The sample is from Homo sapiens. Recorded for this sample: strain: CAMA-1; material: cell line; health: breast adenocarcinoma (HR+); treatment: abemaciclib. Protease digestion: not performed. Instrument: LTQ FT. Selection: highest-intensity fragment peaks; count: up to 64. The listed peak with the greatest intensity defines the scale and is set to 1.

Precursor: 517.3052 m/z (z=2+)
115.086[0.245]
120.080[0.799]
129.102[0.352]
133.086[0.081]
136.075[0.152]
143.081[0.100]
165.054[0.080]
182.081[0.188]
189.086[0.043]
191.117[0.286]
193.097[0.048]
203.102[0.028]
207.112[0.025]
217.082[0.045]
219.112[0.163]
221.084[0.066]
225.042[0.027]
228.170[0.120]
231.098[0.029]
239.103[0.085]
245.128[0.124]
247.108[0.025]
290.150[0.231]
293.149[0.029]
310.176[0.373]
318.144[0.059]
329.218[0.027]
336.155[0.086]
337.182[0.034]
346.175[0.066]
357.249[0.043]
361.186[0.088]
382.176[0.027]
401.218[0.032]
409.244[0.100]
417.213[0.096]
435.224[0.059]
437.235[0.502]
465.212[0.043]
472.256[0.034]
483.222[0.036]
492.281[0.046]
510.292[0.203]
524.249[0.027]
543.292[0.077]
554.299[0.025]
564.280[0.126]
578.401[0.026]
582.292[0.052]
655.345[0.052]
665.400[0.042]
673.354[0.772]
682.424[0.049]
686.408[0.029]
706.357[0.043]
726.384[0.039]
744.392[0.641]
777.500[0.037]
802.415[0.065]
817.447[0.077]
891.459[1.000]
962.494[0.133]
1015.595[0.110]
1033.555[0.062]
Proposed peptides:
#1 QLKAQILGY	0.90
Mods: none; Calculated monoisotopic mass: 1032.5968 Da; Precursor mass error: -0.9 ppm; Intensity explained: 6%; Bonds covered: 3 of 8
Annotation: {"y1": 182.08, "y2": 239.10, "b6": 682.42, "b6-NH3": 665.40, "b7-H2O": 777.50, "Y immonium": 136.08}
Probable second peptide in the scan: AAFAYTVKY, 2+, precursor 517.27. Ions: b2 143.08, b3 290.15, y2 310.18, b4 361.19, y3 409.24, y4 510.29, b5 524.25, y5 673.35, y6 744.39, y7 891.46, y8 962.49